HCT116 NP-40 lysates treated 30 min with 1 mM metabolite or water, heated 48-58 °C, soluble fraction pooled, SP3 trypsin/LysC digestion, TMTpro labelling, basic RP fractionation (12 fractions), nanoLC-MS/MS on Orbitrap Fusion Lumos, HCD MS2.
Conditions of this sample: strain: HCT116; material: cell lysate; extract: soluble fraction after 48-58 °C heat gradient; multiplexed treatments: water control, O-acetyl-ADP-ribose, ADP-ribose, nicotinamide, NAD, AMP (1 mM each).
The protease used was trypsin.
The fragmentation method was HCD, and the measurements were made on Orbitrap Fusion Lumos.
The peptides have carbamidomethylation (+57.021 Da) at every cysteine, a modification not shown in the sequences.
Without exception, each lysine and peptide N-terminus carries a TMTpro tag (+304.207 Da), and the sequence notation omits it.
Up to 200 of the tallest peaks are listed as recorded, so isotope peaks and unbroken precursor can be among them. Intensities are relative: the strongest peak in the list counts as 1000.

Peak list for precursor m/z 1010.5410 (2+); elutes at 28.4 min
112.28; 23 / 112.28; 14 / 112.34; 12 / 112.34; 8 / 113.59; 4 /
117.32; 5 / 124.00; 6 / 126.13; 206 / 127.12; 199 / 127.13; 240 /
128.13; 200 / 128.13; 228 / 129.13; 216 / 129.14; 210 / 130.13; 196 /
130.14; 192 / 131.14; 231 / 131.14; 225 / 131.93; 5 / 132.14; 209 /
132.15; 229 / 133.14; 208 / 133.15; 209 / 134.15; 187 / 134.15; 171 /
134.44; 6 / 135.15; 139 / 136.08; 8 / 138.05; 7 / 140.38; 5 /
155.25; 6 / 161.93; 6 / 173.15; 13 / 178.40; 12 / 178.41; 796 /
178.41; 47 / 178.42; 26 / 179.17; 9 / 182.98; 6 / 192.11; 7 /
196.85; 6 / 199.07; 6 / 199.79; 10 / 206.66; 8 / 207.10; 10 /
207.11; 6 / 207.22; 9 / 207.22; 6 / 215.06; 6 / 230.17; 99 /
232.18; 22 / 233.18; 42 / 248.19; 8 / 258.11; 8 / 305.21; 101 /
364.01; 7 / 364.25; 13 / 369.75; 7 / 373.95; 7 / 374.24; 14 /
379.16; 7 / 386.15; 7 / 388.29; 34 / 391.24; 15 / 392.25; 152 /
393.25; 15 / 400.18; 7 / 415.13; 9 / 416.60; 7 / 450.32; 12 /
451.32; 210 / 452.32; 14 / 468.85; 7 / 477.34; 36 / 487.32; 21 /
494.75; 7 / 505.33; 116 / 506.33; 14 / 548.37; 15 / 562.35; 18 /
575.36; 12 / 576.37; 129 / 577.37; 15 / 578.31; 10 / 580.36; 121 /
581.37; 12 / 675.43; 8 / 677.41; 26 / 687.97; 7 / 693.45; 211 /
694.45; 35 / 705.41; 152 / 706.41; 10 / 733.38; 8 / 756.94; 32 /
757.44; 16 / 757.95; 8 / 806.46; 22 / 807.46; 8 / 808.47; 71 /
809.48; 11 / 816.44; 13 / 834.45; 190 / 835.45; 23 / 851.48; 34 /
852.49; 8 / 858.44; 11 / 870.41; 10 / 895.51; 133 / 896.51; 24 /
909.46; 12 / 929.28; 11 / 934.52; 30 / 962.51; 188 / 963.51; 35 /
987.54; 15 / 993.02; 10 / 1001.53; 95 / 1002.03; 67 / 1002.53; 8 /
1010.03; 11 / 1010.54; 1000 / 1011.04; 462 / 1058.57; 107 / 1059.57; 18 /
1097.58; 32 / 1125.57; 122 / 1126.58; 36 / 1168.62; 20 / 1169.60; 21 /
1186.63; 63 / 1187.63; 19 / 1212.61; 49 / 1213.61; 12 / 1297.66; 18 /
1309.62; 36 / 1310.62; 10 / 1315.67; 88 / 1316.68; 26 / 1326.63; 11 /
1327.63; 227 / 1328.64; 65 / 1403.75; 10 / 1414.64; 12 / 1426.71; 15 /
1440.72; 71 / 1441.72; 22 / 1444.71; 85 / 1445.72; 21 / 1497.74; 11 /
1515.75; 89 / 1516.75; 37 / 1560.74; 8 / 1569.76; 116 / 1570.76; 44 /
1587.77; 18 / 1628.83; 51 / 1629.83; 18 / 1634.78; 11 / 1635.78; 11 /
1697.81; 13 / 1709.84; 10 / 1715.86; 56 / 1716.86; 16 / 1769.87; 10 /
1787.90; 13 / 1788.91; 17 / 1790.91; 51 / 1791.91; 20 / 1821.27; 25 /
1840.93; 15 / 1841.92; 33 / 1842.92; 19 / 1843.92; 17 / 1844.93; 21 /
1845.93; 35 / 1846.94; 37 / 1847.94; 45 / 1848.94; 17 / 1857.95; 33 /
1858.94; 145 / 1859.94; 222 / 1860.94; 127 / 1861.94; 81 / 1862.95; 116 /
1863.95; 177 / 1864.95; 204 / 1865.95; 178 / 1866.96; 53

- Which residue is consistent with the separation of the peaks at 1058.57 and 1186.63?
  gap=128.06; residue=glutamine (Q); residue mass=128.06

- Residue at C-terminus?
  Lysine (K)

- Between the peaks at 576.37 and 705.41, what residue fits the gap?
  Gap of 129.04 observed, consistent with residue mass 129.04 for glutamate (E).

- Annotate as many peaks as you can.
  y1+ +K = 451.32; y2+ +E = 580.36; y3+ +L = 693.45; y4+ +D = 808.47; y5+ +S = 895.51; y6+ +Y = 1058.57; y7+ +Q = 1186.63; y8+ +E = 1315.67; y9+ +E = 1444.71; y10+ +A = 1515.75; y11+ +I = 1628.83; b1+ +S = 392.25; b2+ +I = 505.33; b3+ +A = 576.37; b4+ +E = 705.41; b5+ +E = 834.45; b6+ +Q = 962.51; b7+ +Y = 1125.57; b8+ +S = 1212.61; b9+ +D = 1327.63; b10+ +L = 1440.72; b11+ +E = 1569.76; y2-H2O+ = 562.35; y3-H2O+ = 675.43; y7-H2O+ = 1168.62; y7-NH3+ = 1169.60; y8-H2O+ = 1297.66; y9-H2O+ = 1426.71; y10-H2O+ = 1497.74; b2-H2O+ = 487.32; b5-H2O+ = 816.44; b9-H2O+ = 1309.62; a1+ = 364.25; a2+ = 477.34; a3+ = 548.37; a4+ = 677.41; a5+ = 806.46; a6+ = 934.52; a7+ = 1097.58; precursor-H2O++ = 1001.53; precursor++ = 1010.54; EQ internal = 258.11; QYS internal = 379.16; imm Y = 136.08; tag ion = 305.21; reporter ion = 126.13; reporter ion = 127.12; reporter ion = 127.13; reporter ion = 128.13; reporter ion = 128.13; reporter ion = 129.13; reporter ion = 129.14; reporter ion = 130.13; reporter ion = 130.14; reporter ion = 131.14; reporter ion = 131.14; reporter ion = 132.14; reporter ion = 132.15; reporter ion = 133.14; reporter ion = 133.15; reporter ion = 134.15; reporter ion = 134.15; reporter ion = 135.15; b1+ iso1 = 393.25; y1+ iso1 = 452.32; b2+ iso1 = 506.33; b3+ iso1 = 577.37; y2+ iso1 = 581.37; y3+ iso1 = 694.45; b4+ iso1 = 706.41; a5+ iso1 = 807.46; y4+ iso1 = 809.48; b5+ iso1 = 835.45; y5+ iso1 = 896.51; b6+ iso1 = 963.51; precursor-H2O++ iso1 = 1002.03; precursor++ iso1 = 1011.04; y6+ iso1 = 1059.57; b7+ iso1 = 1126.58; y7+ iso1 = 1187.63; b8+ iso1 = 1213.61; b9-H2O+ iso1 = 1310.62; y8+ iso1 = 1316.68; b9+ iso1 = 1328.64; b10+ iso1 = 1441.72; y9+ iso1 = 1445.72; y10+ iso1 = 1516.75; b11+ iso1 = 1570.76; y11+ iso1 = 1629.83

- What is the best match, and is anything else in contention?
  SIAEEQYSDLEK
Assignment confidence: 0.99

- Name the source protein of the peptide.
  Rho-associated protein kinase 2 (ROCK2, O75116), residues 930 to 941.

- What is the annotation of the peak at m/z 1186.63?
  The peak at m/z 1186.63 comes from y7+, that is, the last 7 residues (QYSDLEK), charge 1+.